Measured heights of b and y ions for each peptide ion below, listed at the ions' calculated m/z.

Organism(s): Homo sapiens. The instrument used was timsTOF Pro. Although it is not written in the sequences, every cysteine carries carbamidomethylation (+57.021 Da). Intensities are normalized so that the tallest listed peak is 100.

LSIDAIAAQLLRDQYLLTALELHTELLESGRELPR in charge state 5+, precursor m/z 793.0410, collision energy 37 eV
- [385.256, 56] "y3"
- [429.234, 45] "b4"
- [500.271, 34] "b5"
- [514.298, 30] "y4"
- [528.793, 79] "y9++"
- [585.336, 37] "y10++"
- [633.382, 66] "b12++"
- [649.857, 50] "y11++"
- [670.399, 36] "y5"
- [700.381, 70] "y12++"
- [768.910, 89] "y13++"
- [814.453, 14] "y7"
- [825.452, 61] "y14++"
- [836.457, 23] "b15++"
- [883.488, 48] "b9"
- [889.973, 85] "y15++"
- [943.496, 49] "y8"
- [946.515, 34] "y16++"
- [982.034, 89] "y17++"
- [1032.558, 100] "y18++"
- [1089.100, 44] "y19++"
- [1145.642, 69] "y20++"

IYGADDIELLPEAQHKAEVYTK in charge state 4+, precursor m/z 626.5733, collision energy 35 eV
- [411.224, 33] "y3"
- [520.240, 26] "b5"
- [587.814, 15] "y10++"
- [635.267, 41] "b6"
- [639.335, 34] "y5"
- [652.336, 33] "y11++"
- [700.862, 100] "y12++"
- [710.372, 5] "y6"
- [748.351, 16] "b7"
- [757.404, 45] "y13++"
- [813.946, 24] "y14++"
- [877.394, 27] "b8"
- [975.526, 19] "y8"
- [990.478, 17] "b9"
- [1103.562, 22] "b10"
- [1103.584, 15] "y9"

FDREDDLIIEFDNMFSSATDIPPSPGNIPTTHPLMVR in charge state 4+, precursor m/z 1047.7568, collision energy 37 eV
- [811.870, 55] "b13++"
- [857.459, 71] "y16++"
- [914.001, 83] "y17++"
- [950.925, 100] "b15++"
- [971.514, 53] "y18++"
- [1004.468, 52] "b8"
- [1022.038, 73] "y19++"
- [1037.957, 32] "b17++"
- [1057.557, 88] "y20++"
- [1101.073, 48] "y21++"
- [1144.589, 46] "y22++"
- [1238.055, 44] "b21++"

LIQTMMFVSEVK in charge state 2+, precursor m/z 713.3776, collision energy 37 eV
- [355.234, 88] "b3"
- [462.256, 82] "y4"
- [561.324, 48] "y5"
- [708.393, 100] "y6"
- [839.433, 62] "y7"
- [970.474, 86] "y8"
- [1071.521, 72] "y9"
- [1199.580, 59] "y10"

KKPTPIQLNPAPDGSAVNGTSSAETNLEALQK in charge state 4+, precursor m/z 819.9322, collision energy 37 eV
- [453.792, 100] "b8++"
- [459.293, 81] "y4"
- [510.814, 74] "b9++"
- [523.280, 69] "y9++"
- [558.798, 58] "y10++"
- [559.340, 78] "b10++"
- [588.335, 46] "y5"
- [594.859, 65] "b11++"
- [665.434, 66] "b6"
- [700.898, 42] "b13++"
- [701.419, 39] "y6"
- [793.493, 60] "b7"
- [808.444, 69] "b16++"
- [815.462, 36] "y7"
- [857.978, 61] "b17++"
- [906.577, 14] "b8"
- [916.510, 56] "y8"
- [1020.620, 6] "b9"
- [1045.552, 39] "y9"
- [1116.585, 27] "b23++"
- [1116.589, 36] "y10"
- [1188.710, 46] "b11"
- [1290.654, 68] "y12"
- [1400.790, 35] "b13"

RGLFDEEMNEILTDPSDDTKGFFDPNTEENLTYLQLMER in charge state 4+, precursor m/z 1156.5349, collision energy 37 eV
- [435.202, 39] "y3"
- [489.721, 100] "b8++"
- [527.273, 63] "y8++"
- [548.286, 29] "y4"
- [611.264, 42] "b10++"
- [667.806, 63] "b11++"
- [676.345, 27] "y5"
- [724.348, 58] "b12++"
- [789.429, 39] "y6"
- [832.385, 27] "b14++"
- [880.912, 65] "b15++"
- [925.951, 42] "y15++"
- [952.492, 23] "y7"
- [1053.540, 44] "y8"
- [1154.026, 49] "b20++"
- [1166.624, 7] "y9"
- [1182.537, 63] "b21++"
- [1538.752, 71] "y12"

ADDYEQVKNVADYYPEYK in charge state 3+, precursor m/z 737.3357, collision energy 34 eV
- [302.098, 75] "b3"
- [439.219, 48] "y3"
- [532.238, 66] "b9++"
- [536.271, 52] "y4"
- [581.772, 90] "b10++"
- [594.204, 55] "b5"
- [699.335, 69] "y5"
- [808.901, 43] "y13++"
- [862.398, 27] "y6"
- [954.954, 100] "y15++"
- [977.425, 7] "y7"
- [1048.462, 39] "y8"
- [1261.573, 40] "y10"

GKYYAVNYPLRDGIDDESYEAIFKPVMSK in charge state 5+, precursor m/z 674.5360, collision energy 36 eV
- [345.204, 100] "y6++"
- [365.185, 47] "y3"
- [464.254, 77] "y4"
- [475.281, 71] "y8++"
- [512.250, 43] "b4"
- [561.307, 56] "y5"
- [575.320, 57] "y10++"
- [583.287, 14] "b5"
- [585.303, 31] "b10++"
- [663.354, 60] "b11++"
- [682.356, 50] "b6"
- [689.401, 39] "y6"
- [700.368, 61] "y12++"
- [749.378, 57] "b13++"
- [764.889, 68] "y13++"
- [796.399, 50] "b7"
- [836.470, 41] "y7"
- [936.458, 57] "y16++"
- [949.554, 33] "y8"
- [985.468, 60] "b17++"
- [1020.591, 46] "y9"
- [1100.533, 37] "y19++"

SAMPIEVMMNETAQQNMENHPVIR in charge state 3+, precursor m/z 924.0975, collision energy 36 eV
- [484.324, 20] "y4"
- [629.296, 100] "b6"
- [833.902, 51] "y14++"
- [890.923, 87] "y15++"
- [1021.964, 76] "y17++"
- [1071.498, 79] "y18++"
- [1136.019, 74] "y19++"
- [1237.611, 53] "y10"
- [1241.088, 42] "y21++"

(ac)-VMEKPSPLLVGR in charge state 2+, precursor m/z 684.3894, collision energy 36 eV
- [273.127, 16] "b2"
- [331.209, 25] "y3"
- [402.169, 15] "b3"
- [557.377, 13] "y5"
- [627.317, 28] "b5"
- [654.430, 16] "y6"
- [714.349, 14] "b6"
- [741.462, 13] "y7"
- [838.515, 100] "y8"
- [966.609, 3] "y9"
- [1095.652, 22] "y10"